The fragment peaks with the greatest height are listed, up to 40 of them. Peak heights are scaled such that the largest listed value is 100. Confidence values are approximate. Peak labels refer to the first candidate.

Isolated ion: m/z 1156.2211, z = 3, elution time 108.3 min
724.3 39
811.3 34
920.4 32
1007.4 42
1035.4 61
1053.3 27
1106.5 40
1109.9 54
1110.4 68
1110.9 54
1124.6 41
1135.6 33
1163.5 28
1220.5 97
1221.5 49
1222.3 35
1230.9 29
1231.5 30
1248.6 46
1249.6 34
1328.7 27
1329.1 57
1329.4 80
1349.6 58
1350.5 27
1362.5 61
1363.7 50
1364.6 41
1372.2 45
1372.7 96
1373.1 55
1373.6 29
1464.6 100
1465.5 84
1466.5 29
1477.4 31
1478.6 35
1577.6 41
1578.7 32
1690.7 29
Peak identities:
920.4: y8
1035.4: y9
1106.5: y10
1163.5: y11
1220.5: y12
1349.6: y13
1464.6: y14
1577.6: y15
1690.7: y16
1053.3: y20++
1110.4: y21++
1230.9: y24++
1329.1: y26++
1372.2: y27++
1478.6: y29++
724.3: b6
811.3: b7
1007.4: b9
1135.6: b11
1248.6: b12
1362.5: b13
1221.5: y12 13C
1249.6: b12 13C
1350.5: y13 13C
1363.7: b13 13C
1465.5: y14 13C
1578.7: y15 13C
Putative peptide: VC(cam)HDVISPVGAINN(deam)GLELLDEGGADSDAMDLIR
ID confidence: more likely than not
Alternative assignments: VC(cam)HDVISPVGAIN(deam)NGLELLDEGGADSDAMDLIR, less likely
Localization is not certain.

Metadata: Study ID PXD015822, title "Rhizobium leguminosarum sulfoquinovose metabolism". The sample comes from Rhizobium cf. leguminosarum. Proteins were digested with trypsin. Acquisition details: instrument LTQ Orbitrap Elite, fragmentation CID. Fragments were measured at unit resolution, so match them within 0.5 m/z.